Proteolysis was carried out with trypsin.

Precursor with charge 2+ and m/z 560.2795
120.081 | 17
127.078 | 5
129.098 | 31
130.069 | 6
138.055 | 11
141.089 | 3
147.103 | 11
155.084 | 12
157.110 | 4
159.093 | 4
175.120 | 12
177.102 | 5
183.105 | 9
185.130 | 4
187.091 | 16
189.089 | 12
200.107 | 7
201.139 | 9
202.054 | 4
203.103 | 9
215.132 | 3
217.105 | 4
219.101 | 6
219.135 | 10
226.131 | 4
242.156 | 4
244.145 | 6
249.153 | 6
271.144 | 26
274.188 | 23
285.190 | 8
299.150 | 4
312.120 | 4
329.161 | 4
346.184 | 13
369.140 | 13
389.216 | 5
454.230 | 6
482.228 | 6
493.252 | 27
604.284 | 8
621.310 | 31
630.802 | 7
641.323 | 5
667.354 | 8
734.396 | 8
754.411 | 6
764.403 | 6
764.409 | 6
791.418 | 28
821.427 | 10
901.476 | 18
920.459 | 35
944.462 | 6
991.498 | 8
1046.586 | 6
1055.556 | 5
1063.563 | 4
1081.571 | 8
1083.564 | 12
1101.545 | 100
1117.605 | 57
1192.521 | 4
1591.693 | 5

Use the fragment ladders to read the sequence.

Precursor (2+) at m/z 560.2795: neutral mass 1118.544 Da.

Beginning at water plus a proton (19.018), read the y ions from the C-terminus:
y1 175.120: +156.102 = R
y3 346.184: +171.064 = perhaps G + N (order unknown)
y4 493.252: +147.068 = F
y5 621.310: +128.058 = Q
y6 734.396: +113.086 = L/I
y7 791.418: +57.022 = G
y8 920.459: +129.041 = E
y9 991.498: +71.039 = A
From the final y ion to the full peptide (MH+): 128.05 = Q

The steps fix QAEGLQF<171.064>R, where a mass stands for residues that they leave open. Any L could be I.

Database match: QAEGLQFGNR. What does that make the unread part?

171.064 = GN (calculated 171.064)
The whole peptide comes to 1118.547 Da, against 1118.544 measured.

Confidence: 99%
Annotated peaks:
immonium F	120.081
y1-H2O	157.110
y1	175.120
b3-NH3	312.120
y3-NH3	329.161
y3	346.184
b4-NH3	369.140
b5-NH3	482.228
y4	493.252
y5-NH3	604.284
y5	621.310
y6	734.396
y7	791.418
y8	920.459
y9	991.498